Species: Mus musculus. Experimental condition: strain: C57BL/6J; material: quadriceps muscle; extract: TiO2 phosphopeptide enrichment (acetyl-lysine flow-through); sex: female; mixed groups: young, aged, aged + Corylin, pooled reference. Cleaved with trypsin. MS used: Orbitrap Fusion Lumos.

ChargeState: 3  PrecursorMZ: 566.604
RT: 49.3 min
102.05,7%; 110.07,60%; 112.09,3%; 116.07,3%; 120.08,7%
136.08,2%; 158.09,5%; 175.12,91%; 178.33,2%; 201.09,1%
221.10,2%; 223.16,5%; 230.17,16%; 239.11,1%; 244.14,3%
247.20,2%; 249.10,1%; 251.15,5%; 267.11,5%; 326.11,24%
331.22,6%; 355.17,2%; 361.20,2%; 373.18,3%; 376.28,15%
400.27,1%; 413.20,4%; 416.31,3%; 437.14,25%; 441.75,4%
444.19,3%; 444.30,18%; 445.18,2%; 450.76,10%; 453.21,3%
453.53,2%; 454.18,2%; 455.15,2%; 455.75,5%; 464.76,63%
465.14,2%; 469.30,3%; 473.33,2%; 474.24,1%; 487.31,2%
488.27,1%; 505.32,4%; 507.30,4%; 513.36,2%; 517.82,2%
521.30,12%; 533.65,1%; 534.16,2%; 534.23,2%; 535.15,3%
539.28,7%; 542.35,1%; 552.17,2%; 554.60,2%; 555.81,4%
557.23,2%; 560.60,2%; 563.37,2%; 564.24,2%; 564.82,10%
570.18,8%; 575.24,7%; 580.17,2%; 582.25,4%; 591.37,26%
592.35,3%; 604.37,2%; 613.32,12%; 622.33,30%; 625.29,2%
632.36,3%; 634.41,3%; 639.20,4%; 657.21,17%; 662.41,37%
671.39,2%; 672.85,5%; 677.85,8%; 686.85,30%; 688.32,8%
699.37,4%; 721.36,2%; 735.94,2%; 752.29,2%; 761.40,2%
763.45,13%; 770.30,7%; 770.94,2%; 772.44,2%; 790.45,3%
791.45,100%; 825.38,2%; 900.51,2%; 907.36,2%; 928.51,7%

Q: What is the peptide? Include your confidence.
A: [TMT6plex]-TIFAEHLSDEC[Trioxidation]R [0.90]

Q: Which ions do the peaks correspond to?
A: 102.05 (imm. E) | 110.07 (imm. H) | 112.09 (imm. R-NH3) | 120.08 (imm. F) | 158.09 (y1-NH3) | 175.12 (y1) | 201.09 (internal AE) | 223.16 (internal HL-CO) | 230.17 (whole tag) | 239.11 (internal EH-CO) | 249.10 (internal EH-H2O) | 251.15 (internal HL) | 267.11 (internal EH) | 326.11 (y2) | 331.22 (b1) | 416.31 (a2) | 437.14 (y3-H2O) | 444.30 (b2) | 445.18 (y7-H2O++) | 453.21 (internal HLSD) | 454.18 (y7++) | 455.15 (y3) | 455.75 (b6-H2O++) | 464.76 (b6++) | 521.30 (b7++) | 552.17 (y4-H2O) | 555.81 (b8-H2O++) | 560.60 (precursor-H2O+++) | 563.37 (a3) | 564.82 (b8++) | 570.18 (y4) | 591.37 (b3) | 613.32 (b9-H2O++) | 622.33 (b9++) | 634.41 (a4) | 639.20 (y5-H2O) | 657.21 (y5) | 662.41 (b4) | 677.85 (b10-H2O++) | 686.85 (b10++) | 752.29 (y6-H2O) | 763.45 (a5) | 770.30 (y6) | 791.45 (b5) | 900.51 (a6) | 907.36 (y7) | 928.51 (b6)

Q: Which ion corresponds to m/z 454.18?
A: m/z 454.18 is labelled y7++, which refers to the last 7 residues (HLSDECR), charge 2+.

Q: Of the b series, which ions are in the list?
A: b1, b2, b3, b4, b5, b6, b7, b8, b9 and b10.

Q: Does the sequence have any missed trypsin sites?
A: No site was missed.

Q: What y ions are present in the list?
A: y1, y2, y3, y4, y5, y6 and y7.